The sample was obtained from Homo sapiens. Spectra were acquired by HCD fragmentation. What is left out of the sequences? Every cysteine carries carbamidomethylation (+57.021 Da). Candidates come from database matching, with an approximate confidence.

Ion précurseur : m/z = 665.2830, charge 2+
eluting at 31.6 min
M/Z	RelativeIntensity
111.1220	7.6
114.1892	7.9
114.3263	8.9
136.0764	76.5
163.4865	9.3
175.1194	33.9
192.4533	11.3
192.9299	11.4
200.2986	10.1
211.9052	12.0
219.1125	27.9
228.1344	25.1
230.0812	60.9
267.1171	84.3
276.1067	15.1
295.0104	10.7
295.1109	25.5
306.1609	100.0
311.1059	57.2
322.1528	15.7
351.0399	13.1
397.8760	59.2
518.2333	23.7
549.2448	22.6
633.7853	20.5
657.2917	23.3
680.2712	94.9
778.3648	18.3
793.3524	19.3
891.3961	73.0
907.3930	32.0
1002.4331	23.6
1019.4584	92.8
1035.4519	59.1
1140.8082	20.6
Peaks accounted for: 175.12 (y_1+ +R); 322.15 (y_2+ +M[Oxidation]); 680.27 (y_5+ +DQD); 793.35 (y_6+ +I); 907.39 (y_7+ +N); 1035.45 (y_8+ +Q); 518.23 (y_8++); 295.11 (b_2+ +YM); 267.12 (a_2+); 136.08 (imm(Y))
Possible sequences:
- YMQNIDQDM[Oxidation]R (confidence 60%)
- YM[Oxidation]QNIDQDMR (confidence 40%)
These differ only in where the modification sits.
From protein: Coiled-coil domain-containing protein 40 (CCDC40, Q4G0X9)
Position in protein: 403-412
Organism: Homo sapiens